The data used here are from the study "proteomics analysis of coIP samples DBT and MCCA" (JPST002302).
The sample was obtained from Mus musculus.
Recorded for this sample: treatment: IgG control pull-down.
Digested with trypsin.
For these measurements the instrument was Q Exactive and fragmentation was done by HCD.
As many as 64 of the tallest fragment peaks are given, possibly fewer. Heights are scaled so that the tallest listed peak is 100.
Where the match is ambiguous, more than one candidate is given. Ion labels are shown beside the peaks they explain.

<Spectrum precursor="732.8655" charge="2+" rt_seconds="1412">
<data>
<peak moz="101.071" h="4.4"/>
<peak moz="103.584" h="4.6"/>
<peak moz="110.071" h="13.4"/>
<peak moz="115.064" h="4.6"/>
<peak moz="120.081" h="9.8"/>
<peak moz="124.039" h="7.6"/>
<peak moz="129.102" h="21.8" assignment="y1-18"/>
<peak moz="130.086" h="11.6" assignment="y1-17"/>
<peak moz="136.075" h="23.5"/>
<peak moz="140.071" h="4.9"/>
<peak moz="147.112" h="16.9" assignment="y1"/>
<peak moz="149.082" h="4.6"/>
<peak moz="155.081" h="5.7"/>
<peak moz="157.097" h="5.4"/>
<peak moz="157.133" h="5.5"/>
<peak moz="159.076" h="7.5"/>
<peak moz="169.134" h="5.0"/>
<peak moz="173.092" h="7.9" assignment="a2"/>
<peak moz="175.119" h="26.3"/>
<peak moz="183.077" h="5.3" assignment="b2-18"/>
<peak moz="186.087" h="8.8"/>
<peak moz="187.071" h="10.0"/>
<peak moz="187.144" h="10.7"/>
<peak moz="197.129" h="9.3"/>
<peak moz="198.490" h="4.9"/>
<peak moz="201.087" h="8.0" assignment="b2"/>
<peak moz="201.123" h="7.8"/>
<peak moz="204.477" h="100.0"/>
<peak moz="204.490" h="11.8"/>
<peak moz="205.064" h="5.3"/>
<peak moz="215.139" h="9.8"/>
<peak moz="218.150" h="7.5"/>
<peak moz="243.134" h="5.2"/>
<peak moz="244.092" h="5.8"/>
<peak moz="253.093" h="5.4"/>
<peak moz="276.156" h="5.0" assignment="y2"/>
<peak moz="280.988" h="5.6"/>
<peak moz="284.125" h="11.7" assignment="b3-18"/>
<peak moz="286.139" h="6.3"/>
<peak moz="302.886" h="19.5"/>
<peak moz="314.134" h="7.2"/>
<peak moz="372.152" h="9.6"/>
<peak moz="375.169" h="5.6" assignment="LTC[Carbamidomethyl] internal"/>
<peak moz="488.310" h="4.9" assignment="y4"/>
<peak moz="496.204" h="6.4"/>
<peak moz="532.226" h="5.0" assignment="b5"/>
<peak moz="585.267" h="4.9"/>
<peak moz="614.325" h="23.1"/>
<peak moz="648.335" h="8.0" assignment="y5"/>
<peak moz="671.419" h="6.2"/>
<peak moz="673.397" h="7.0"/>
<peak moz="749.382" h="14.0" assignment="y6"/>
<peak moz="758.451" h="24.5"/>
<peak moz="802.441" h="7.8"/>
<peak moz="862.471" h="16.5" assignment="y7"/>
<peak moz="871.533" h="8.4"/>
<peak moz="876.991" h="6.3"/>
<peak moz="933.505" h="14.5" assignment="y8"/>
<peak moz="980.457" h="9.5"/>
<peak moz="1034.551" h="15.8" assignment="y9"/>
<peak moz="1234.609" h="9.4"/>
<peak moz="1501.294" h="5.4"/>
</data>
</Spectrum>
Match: EATETALTC[Carbamidomethyl]LVEK
Probability: 99%
Elemental formula: C61H105N15O24S | Precursor mass error: -0.9 ppm | Share of listed intensity explained: 26% | Bonds covered: 9 of 12 | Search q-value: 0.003 | Observed mass: 1463.716 Da | Termini: one end was not made by the enzyme | Residues the ladder does not order: E1-A2, T3-E4, L10-V11